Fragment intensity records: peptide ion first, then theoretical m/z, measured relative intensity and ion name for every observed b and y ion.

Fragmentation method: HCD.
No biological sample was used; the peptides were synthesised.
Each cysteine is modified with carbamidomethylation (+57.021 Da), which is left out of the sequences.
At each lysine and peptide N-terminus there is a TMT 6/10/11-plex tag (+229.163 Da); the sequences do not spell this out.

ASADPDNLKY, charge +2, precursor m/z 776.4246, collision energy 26
301.207 7 b1+
388.239 4 b2+
459.276 5 b3+
539.339 6 y2+
574.303 100 b4+
652.423 3 y3+
685.888 29 b9++
766.466 30 y4+
786.383 25 b6+
900.426 3 b7+
978.546 98 y6+
1013.510 4 b8+
1093.573 6 y7+
1164.610 3 y8+
1251.642 8 y9+

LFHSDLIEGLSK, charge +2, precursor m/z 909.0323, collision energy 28
343.254 100 b1+
376.276 89 y1+
463.308 47 y2+
490.323 69 b2+
576.392 23 y3+
627.382 79 b3+
633.413 85 y4+
737.909 37 y11++
762.456 54 y5+
829.441 100 b5+
875.540 31 y6+
942.525 42 b6+
988.624 63 y7+
1055.609 38 b7+
1103.651 33 y8+
1184.651 47 b8+
1190.683 73 y9+
1327.742 67 y10+
1474.810 39 y11+

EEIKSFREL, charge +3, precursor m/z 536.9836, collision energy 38
132.102 16 y1+
359.213 28 b1+
417.246 6 y3+
479.802 100 b4++
488.255 50 b2+
504.806 24 y6++
523.318 92 b5++
561.348 45 y7++
564.314 9 y4+
596.853 65 b6++
601.339 12 b3+
625.869 38 y8++
651.346 16 y5+